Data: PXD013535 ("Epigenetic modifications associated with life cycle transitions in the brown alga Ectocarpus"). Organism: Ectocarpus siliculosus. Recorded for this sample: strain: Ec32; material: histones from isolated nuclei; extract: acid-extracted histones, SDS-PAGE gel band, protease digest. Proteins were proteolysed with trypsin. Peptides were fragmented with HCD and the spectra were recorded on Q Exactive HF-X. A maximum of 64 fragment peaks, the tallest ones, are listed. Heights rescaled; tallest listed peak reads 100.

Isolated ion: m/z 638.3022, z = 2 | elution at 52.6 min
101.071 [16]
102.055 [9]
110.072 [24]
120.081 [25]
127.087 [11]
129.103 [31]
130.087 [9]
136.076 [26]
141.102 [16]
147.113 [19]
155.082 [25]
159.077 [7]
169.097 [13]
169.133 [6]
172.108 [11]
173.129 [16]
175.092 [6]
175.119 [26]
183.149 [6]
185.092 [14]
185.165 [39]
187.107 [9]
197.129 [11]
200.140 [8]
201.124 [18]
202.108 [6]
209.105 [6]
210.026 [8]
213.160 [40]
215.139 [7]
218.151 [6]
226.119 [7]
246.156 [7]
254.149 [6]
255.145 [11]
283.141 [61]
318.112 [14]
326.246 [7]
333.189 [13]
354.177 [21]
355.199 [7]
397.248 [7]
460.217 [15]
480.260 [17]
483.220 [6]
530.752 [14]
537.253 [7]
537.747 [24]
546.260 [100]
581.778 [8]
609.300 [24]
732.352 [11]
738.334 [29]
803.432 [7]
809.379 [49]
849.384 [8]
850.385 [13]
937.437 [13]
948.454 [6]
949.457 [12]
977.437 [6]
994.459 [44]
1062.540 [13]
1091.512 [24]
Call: (ac)-AAPGQAEEFSAR (99%)
Chemical formula: C54H82N16O20 | Calculated mass: 1274.5891 Da | Mass error: +0.6 ppm | Bond coverage: 10 of 11 | Source protein: Uncharacterized protein (Esi_0022_0051, D8LID8) | Residues: 2-13 | Species: Ectocarpus siliculosus
Assignments: imm(Q) = 101.071 | imm(E) = 102.055 | imm(F) = 120.081 | internal PG-CO = 127.087 | internal AP-CO = 141.102 | internal PG = 155.082 | internal SA = 159.077 | internal AP = 169.097 | y1 = 175.119 | b2 = 185.092 | internal APG = 226.119 | y2 = 246.156 | a3 = 254.149 | internal PGQ = 283.141 | y3 = 333.189 | internal APGQ = 354.177 | y8-H2O++ = 460.217 | y4 = 480.260 | internal PGQAE = 483.220 | y10-H2O++ = 537.253 | y10-NH3++ = 537.747 | y10++ = 546.260 | y11++ = 581.778 | y5 = 609.300 | y7 = 809.379 | y8 = 937.437 | y9-NH3 = 977.437 | y9 = 994.459 | y10 = 1091.512